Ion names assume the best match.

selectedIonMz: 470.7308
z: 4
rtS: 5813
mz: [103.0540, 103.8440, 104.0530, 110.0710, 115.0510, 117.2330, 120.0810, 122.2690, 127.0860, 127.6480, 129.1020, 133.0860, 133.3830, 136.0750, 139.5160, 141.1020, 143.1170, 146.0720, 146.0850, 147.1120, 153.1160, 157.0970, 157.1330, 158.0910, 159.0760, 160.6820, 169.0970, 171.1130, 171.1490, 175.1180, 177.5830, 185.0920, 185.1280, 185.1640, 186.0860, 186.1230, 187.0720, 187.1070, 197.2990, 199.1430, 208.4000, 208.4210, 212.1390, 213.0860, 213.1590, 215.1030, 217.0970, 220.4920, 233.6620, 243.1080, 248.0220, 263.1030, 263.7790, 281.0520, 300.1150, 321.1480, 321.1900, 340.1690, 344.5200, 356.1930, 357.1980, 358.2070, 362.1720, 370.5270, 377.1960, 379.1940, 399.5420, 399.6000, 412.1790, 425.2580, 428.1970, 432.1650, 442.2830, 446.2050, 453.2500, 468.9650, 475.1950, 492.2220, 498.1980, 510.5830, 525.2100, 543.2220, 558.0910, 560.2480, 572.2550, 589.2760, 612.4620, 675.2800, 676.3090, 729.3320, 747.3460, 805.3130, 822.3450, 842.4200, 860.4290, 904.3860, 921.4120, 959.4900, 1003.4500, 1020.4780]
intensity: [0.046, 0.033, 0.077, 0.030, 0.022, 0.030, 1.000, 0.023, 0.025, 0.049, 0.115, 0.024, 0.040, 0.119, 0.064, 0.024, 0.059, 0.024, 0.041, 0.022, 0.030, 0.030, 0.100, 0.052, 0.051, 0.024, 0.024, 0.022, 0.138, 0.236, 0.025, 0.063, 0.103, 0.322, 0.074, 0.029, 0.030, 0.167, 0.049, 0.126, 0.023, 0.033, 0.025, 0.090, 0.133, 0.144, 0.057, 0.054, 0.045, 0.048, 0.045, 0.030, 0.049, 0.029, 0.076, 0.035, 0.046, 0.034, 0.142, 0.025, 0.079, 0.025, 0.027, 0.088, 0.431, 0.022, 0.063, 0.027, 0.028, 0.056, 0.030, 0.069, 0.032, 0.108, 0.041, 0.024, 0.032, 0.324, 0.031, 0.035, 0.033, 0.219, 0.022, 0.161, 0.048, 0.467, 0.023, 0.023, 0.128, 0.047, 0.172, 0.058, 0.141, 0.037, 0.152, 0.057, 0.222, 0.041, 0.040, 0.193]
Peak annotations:
- imm F, 120.0810
- y5, 589.2760
- y3, 377.1960
- y4, 492.2220
- internal-VI-CO, 185.1640
- y1, 175.1180
- b8, 921.4120
- b5-NH3, 543.2220
- b9, 1020.4780
- y7, 747.3460
- internal-DV-CO, 187.1070
- b5, 560.2480
- y8, 860.4290
- internal-DV, 215.1030
- b7, 822.3450
- internal-VV-CO, 171.1490
- internal-VI, 213.1590
- y6, 676.3090
- internal-VV, 199.1430
- b4, 446.2050
- internal-IA, 185.1280
- internal-IA-CO, 157.1330
- internal-PD, 213.0860
- imm M, 104.0530
- internal-SP, 185.0920
- b7-NH3, 805.3130
- b8-NH3, 904.3860
- y1-NH3, 158.0910
- internal-AS, 159.0760
- y5-NH3, 572.2550
- y7-H2O, 729.3320
- y9, 959.4900
- b9-NH3, 1003.4500
- y8-H2O, 842.4200
- y4-NH3, 475.1950
- internal-FD, 263.1030
- b4-H2O, 428.1970
- internal-SP-CO, 157.0970
- internal-GE, 187.0720
- b2, 186.1230
- internal-FDV, 362.1720
- b2-NH3, 169.0970
Potential peptides:
* KGEMNFDVVIASPDAMR (very high)
PTMs: none
Calculated mass: 1878.8968 Da
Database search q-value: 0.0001
Source protein: Large ribosomal subunit protein uL1 (rplA, P0A7L2)
Protein positions: 106-122
Stretches of unproven order: K1-G2, E3-M4, F6-D7, A15-M16

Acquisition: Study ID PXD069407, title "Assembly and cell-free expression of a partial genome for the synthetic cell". Sample conditions: material: cell-free expression reaction (PURE system); time: 16 h at 37 °C; extract: tryptic digest. Protease for the digest: trypsin. The instrument was Q Exactive.